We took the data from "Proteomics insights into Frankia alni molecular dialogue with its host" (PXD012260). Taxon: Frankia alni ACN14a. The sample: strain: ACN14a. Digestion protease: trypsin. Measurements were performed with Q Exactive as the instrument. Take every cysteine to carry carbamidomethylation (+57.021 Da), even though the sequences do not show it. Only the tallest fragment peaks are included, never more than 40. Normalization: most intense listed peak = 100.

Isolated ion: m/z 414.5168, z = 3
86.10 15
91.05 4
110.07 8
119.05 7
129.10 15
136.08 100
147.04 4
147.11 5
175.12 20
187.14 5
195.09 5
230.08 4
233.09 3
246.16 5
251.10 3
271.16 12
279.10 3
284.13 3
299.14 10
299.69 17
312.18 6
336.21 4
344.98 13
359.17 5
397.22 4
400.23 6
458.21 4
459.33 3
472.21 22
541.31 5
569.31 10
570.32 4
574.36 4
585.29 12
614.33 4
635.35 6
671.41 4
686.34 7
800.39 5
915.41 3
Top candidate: YYDNTLCHR (prob. 0.99)
Modifications: only the fixed ones
Calculated monoisotopic mass: 1240.5295 Da
Mass error: -0.8 ppm
Matched intensity: 59%
Bond coverage: 7 of 8
From protein: Peptidyl-prolyl cis-trans isomerase B (PPIase B) (Rotamase B) (FRAAL2152, Q0RNT5)
Organism: Frankia alni
Measured neutral mass: 1240.529 Da
Assigned peaks: {"175.12": "y(1) +R", "312.18": "y(2) +H", "472.21": "y(3) +C", "585.29": "y(4) +L", "686.34": "y(5) +T", "800.39": "y(6) +N", "915.41": "y(7) +D", "458.21": "y(7)^2", "299.14": "a(2)", "230.08": "int(DN)", "251.10": "int(YD-28)", "279.10": "int(YD)", "86.10": "L/I immonium", "110.07": "H immonium", "136.08": "Y immonium"}
Probable co-eluting peptide: SDRPLPDALKK, 3+, precursor 413.91. Ions: y(1) 147.11, b(3) 359.17, y(4) 459.33, b(5) 569.31, y(5) 574.36, y(6) 671.41